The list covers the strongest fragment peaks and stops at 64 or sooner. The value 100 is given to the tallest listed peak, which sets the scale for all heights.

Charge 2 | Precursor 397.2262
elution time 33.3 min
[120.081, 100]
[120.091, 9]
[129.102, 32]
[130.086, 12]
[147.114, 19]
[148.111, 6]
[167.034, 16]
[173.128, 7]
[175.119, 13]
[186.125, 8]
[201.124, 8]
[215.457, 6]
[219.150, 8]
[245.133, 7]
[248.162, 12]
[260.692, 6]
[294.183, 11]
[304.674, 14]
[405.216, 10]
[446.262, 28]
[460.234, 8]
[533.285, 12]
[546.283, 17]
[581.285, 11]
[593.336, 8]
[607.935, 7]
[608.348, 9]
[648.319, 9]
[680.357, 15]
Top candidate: LSFPTTK
Match probability: 98%
Alternative assignments: none
Mods: none | Elemental formula: C37H60N8O11 | Monoisotopic mass: 792.4382 Da | Error: -0.4 ppm | Matched intensity: 56% | Bonds covered: 5 of 6 | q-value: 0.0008 | Cleavage: one end was not made by the enzyme
Ion assignments:
120.081  imm(F)
129.102  y1-18
130.086  y1-17
147.114  y1
173.128  a2
201.124  b2
248.162  y2
446.262  y4
593.336  y5
680.357  y6

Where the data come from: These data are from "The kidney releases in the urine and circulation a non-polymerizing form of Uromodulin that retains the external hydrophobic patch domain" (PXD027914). The sample was obtained from Homo sapiens. Experimental condition: material: urine; method: Orbitrap Exploris 480, FAIMS 3 compensation voltages, 180 min gradient. The proteins had been digested by trypsin. How were the ions fragmented? By HCD.